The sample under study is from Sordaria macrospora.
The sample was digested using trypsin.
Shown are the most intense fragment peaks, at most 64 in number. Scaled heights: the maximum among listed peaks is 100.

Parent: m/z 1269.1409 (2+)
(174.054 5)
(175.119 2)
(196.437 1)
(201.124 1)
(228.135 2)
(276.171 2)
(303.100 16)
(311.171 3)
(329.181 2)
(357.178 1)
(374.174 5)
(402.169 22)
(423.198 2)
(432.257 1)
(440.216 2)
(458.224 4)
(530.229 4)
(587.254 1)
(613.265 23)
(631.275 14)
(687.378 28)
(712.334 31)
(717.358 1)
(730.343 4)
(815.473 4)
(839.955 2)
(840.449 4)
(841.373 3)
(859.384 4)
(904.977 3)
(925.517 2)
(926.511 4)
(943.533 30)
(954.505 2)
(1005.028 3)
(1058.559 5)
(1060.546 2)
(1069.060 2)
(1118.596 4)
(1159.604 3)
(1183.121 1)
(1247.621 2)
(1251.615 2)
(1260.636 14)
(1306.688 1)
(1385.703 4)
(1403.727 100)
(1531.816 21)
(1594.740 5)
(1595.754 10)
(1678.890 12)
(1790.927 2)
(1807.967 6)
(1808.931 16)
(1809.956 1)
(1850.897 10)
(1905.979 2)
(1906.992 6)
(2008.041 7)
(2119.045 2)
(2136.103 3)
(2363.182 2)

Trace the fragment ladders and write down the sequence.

The precursor ion (m/z 1269.1409, charge 2+) has a neutral mass of 2536.267 Da.

y ladder from the C-terminus, baseline water + proton = 19.018:
y1 175.119: +156.101 = R
y ion 432.257: +257.138 = maybe E + K, or R + T; order not shown
y ion 687.378: +255.121 = unidentified residues
y ion 815.473: +128.095 = K
y ion 943.533: +128.060 = Q
y ion 1058.559: +115.026 = D
y ion 1159.604: +101.045 = T
y ion 1306.688: +147.084 = F
y ion 1403.727: +97.039 = P
y ion 1531.816: +128.089 = K
y ion 1678.890: +147.074 = F
y ion 1906.992: +228.102 = maybe D + L/I, or E + V, or M + P, or N + N; order not shown
y ion 2008.041: +101.049 = T
y ion 2136.103: +128.062 = Q
Whole peptide (MH+) minus the last y ion: 401.17 = unidentified residues

Starting from a proton (1.007), the b series reads from the N-terminus:
b ion 303.100: +302.093 = unidentified residues
b ion 402.169: +99.069 = V
b ion 530.229: +128.060 = Q
b ion 631.275: +101.046 = T
b ion 730.343: +99.068 = V
b ion 859.384: +129.041 = E
b ion 1594.740: +735.356 = unidentified residues
b ion 1850.897: +256.157 = maybe K + Q; order not shown

Sequence with mass gaps: [302.093 Da]VQTVEFKPFTDQK[255.121 Da][257.138 Da]R.

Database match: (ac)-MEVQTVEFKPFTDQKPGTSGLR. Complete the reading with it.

302.093 Da is (ac)-ME, whose residues add up to 302.094.
255.121 Da is PGT, whose residues add up to 255.122.
257.138 Da is SGL, whose residues add up to 257.138.
The peptide's calculated mass is 2536.263 Da.

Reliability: 0.99
Peak identities: 175.119 -> y1; 201.124 -> internal-TV; 228.135 -> internal-VQ; 276.171 -> internal-FK; 303.100 -> b2; 311.171 -> internal-VQT-H2O; 329.181 -> internal-VQT; 357.178 -> internal-EVQ; 374.174 -> a3; 402.169 -> b3; 432.257 -> y4; 458.224 -> internal-EVQT; 530.229 -> b4; 613.265 -> b5-H2O; 631.275 -> b5; 687.378 -> y7; 712.334 -> b6-H2O; 717.358 -> internal-PFTDQK; 730.343 -> b6; 815.473 -> y8; 839.955 -> y15 2+; 841.373 -> b7-H2O; 859.384 -> b7; 925.517 -> y9-H2O; 926.511 -> y9-NH3; 943.533 -> y9; 1058.559 -> y10; 1159.604 -> y11; 1260.636 -> parent-NH3 2+; 1306.688 -> y12; 1385.703 -> y13-H2O; 1403.727 -> y13; 1531.816 -> y14; 1594.740 -> b13; 1595.754 -> b13 iso1; 1678.890 -> y15; 1850.897 -> b15; 1906.992 -> y17; 2008.041 -> y18; 2136.103 -> y19; 2363.182 -> b21